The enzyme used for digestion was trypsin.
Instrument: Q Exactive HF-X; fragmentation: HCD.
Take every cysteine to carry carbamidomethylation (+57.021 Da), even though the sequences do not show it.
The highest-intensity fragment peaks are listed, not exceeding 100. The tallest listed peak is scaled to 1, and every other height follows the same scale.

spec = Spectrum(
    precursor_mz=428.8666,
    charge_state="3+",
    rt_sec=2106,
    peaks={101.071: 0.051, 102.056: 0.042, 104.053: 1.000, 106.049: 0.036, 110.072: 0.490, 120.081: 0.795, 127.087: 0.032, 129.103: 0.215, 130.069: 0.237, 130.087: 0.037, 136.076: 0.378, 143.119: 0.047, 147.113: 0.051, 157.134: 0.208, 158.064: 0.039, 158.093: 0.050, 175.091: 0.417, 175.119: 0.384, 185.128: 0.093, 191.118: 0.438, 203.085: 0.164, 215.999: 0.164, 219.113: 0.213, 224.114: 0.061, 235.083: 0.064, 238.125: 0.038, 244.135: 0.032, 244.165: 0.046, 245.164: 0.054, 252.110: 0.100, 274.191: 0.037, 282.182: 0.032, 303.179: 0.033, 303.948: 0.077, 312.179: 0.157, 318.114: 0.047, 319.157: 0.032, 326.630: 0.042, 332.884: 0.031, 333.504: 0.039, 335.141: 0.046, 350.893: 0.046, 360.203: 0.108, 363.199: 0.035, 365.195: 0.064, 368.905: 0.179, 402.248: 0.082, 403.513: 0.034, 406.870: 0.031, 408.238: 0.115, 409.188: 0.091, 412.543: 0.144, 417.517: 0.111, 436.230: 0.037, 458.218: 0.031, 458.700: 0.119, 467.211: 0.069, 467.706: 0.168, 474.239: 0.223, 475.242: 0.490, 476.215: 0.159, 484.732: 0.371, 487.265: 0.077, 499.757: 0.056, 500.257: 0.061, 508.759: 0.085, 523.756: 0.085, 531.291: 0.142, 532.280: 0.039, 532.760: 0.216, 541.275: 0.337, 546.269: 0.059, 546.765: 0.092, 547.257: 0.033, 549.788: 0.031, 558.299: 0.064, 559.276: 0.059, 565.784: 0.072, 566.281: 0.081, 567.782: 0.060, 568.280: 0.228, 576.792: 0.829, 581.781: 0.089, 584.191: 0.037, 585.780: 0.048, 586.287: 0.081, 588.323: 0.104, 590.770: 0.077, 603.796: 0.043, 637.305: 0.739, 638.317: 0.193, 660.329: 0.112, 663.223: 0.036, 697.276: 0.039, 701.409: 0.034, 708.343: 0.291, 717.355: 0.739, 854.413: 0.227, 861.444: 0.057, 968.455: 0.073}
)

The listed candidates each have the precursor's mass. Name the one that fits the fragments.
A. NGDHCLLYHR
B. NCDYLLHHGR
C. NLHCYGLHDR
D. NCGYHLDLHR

A

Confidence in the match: probable
Fragment assignments: 110.07 (immonium H), 136.08 (immonium Y), 158.09 (y1-NH3), 175.12 (y1), 238.13 (y3++), 312.18 (y2), 333.50 (y7+++), 458.22 (y3-NH3), 475.24 (y3), 499.76 (y7++), 500.26 (y7++ isotope), 584.19 (b5), 585.78 (y9++), 588.32 (y4), 697.28 (b6), 701.41 (y5), 861.44 (y6)
Apparently also in the isolation window: MALNHGEEQVR, charge 3, m/z 428.54; its peaks: 203.09 (b2), 274.19 (y2), 402.25 (y3), 531.29 (y4), 660.33 (y5), 717.36 (y6), 854.41 (y7), 968.46 (y8)